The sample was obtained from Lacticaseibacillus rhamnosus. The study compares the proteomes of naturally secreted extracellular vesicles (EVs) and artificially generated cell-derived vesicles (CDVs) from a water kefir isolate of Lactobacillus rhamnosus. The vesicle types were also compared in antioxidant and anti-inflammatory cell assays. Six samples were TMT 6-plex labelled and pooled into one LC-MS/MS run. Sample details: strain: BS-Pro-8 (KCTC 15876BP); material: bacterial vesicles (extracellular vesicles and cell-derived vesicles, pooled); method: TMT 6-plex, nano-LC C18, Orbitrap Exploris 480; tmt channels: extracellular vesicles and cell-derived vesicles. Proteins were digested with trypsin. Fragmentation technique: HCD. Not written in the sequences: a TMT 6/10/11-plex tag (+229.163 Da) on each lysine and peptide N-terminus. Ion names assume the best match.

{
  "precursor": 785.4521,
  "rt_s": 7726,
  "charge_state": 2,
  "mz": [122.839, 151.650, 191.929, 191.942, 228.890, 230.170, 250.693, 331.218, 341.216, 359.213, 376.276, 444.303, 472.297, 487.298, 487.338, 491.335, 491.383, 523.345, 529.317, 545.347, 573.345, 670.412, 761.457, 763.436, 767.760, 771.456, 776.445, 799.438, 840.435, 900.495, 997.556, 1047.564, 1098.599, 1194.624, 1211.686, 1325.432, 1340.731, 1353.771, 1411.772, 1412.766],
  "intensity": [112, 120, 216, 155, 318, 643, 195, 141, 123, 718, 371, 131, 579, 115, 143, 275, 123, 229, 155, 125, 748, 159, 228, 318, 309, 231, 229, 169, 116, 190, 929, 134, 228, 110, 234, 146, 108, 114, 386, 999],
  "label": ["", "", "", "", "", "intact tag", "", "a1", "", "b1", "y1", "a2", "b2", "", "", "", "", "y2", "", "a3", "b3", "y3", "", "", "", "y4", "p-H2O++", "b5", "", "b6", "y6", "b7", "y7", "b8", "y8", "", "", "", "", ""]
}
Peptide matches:
- ELTPQ[+0.9840]TFFK, highly likely, 95%
Mods: deamidation on Q5
Calculated monoisotopic mass: 1568.8856 Da
Precursor mass error: +2.6 ppm
Share of listed intensity explained: 57%
Bonds covered: 7 of 8